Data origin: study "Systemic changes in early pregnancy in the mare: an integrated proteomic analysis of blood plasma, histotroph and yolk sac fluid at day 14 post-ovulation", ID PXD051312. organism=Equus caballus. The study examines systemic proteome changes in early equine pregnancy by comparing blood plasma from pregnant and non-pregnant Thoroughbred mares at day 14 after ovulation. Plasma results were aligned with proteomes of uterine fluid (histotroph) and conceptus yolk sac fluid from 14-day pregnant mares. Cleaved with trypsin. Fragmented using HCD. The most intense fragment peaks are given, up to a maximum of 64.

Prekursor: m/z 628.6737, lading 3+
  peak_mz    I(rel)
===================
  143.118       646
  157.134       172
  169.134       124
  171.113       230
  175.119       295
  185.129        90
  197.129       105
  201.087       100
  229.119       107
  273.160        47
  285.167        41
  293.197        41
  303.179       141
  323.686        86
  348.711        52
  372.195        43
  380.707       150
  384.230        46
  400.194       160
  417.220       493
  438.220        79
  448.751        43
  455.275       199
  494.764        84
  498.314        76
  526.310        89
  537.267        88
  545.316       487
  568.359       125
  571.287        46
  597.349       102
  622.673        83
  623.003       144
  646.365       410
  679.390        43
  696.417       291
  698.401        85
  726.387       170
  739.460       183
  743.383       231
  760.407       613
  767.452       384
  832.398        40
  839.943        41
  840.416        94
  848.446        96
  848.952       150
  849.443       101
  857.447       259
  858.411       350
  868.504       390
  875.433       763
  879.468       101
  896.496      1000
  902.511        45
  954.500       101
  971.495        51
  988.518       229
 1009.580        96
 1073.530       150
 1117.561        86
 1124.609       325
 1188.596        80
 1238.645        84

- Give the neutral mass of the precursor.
  From (m/z − 1.00728) × 3 we get 1882.999 Da.

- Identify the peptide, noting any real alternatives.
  {"AVQRLQAEIDNTKNQR": "99%"}

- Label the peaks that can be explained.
  896.496,b8
875.433,y7
143.118,a2
760.407,y6
417.220,y3
545.316,y4
646.365,y5
868.504,a8
767.452,b7
858.411,y7-NH3
1124.609,b10
175.119,y1
696.417,b6
857.447,y14++
743.383,y6-NH3
171.113,b2
988.518,y8
455.275,b4
739.460,a7
400.194,y3-NH3
380.707,y6++
848.952,y14-H2O++ isotope
623.003,precursor-NH3+++
303.179,y2
568.359,b5
229.119,internal ID
879.468,b8-NH3
201.087,internal AE
1009.580,b9
848.446,y14-H2O++
526.310,internal QRLQ
1117.561,y9
323.686,y5++
494.764,y8++
1238.645,b11
622.673,precursor-H2O+++
1188.596,y10
438.220,y7++
348.711,b6++
971.495,y8-NH3
273.160,y4++
384.230,b7++
372.195,y6-NH3++
448.751,b8++
679.390,b6-NH3
285.167,y2-H2O

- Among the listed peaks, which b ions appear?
  b2, b4, b5, b6, b7, b8, b9, b10 and b11.